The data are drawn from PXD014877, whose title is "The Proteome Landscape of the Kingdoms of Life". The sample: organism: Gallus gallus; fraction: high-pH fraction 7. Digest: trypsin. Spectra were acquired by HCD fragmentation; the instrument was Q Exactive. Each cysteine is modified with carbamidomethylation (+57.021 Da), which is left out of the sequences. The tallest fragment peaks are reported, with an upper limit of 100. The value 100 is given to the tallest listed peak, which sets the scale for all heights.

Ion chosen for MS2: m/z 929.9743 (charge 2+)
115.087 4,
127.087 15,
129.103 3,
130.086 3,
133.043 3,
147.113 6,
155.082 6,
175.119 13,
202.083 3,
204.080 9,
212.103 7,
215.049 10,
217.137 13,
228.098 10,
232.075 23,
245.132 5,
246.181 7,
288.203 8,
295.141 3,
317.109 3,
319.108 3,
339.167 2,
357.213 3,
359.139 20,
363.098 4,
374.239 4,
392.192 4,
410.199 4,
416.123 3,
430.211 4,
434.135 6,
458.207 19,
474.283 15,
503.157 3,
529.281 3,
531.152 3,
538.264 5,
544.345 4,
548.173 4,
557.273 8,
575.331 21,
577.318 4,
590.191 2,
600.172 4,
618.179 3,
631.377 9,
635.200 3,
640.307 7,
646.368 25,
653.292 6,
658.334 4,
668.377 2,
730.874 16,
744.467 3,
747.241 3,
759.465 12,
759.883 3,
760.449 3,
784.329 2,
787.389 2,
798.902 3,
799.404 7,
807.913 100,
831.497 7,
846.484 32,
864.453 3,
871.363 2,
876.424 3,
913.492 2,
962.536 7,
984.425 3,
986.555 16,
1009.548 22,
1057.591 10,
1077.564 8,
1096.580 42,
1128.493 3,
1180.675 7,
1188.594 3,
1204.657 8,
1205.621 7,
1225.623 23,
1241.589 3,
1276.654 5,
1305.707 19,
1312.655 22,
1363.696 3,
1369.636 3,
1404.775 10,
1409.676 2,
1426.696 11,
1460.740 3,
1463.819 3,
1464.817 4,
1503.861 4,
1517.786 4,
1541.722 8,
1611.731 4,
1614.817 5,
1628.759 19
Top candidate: MLPGPSAQDMSISGLQVK
Reliability: firm
Runners-up: none
Modified residues: none
Elemental formula: C79H135N21O26S2
Calculated mass: 1857.9329 Da
Matched intensity: 28%
Backbone bonds with an ion: 15 of 17
Protein: Zinc finger protein Gfi-1b (GFI1B, O42409)
Position in protein: 82-99
Protein's organism: Gallus gallus
Precursor neutral mass: 1857.934 Da
What each peak is:
- 807.913: y16^2
- 730.874: y14^2
- 217.137: a2
- 631.377: y6
- 1077.564: y10
- 962.536: y9
- 246.181: y2
- 799.404: y16-NH3^2
- 1205.621: y11
- 831.497: y8
- 147.113: y1
- 245.132: b2
- 538.264: int(PGPSAQ)
- 1614.817: y16
- 1276.654: y12
- 374.239: y3
- 544.345: y5
- 129.103: y1-H2O
- 1460.740: y14
- 864.453: y17^2
- 798.902: y16-H2O^2
- 357.213: y3-NH3
- 744.467: y7
- 1363.696: y13
- 1188.594: y11-NH3
- 130.086: y1-NH3
- 339.167: int(PGPS)